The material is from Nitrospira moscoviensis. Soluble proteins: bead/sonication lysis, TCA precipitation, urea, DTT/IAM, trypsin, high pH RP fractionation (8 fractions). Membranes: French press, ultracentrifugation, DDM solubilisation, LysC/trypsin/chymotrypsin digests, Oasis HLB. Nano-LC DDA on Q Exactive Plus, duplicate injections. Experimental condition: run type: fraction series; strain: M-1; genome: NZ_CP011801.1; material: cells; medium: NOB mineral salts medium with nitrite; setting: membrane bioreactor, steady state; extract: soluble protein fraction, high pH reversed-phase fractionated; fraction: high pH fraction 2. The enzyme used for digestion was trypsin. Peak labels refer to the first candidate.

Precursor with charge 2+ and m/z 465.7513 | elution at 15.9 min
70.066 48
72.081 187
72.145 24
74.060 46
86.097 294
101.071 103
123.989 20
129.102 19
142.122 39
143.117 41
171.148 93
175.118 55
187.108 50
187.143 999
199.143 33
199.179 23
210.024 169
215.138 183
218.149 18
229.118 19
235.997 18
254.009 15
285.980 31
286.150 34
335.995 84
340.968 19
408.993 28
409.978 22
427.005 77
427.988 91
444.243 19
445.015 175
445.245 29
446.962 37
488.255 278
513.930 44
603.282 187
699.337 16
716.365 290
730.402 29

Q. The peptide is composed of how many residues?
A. Residue count: 8.

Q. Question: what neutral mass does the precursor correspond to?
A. 929.488 Da, which is the difference m/z − 1.00728 multiplied by 2.

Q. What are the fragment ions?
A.
- 175.118: y1 +R
- 488.255: y4 +GQQ
- 603.282: y5 +D
- 716.365: y6 +I
- 215.138: b2 +TI
- 286.150: y2-NH3
- 699.337: y6-NH3
- 74.060: a1
- 187.143: a2
- 229.118: internal ID
- 86.097: Imm-L/I
- 101.071: Imm-Q

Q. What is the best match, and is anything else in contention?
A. TIIDGQQR (99%)

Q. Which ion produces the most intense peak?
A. Ion: a2. m/z: 187.143. Corresponds to the first 2 residues (TI), charge 1+, minus CO.

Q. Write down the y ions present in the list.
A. y1, y4, y5 and y6.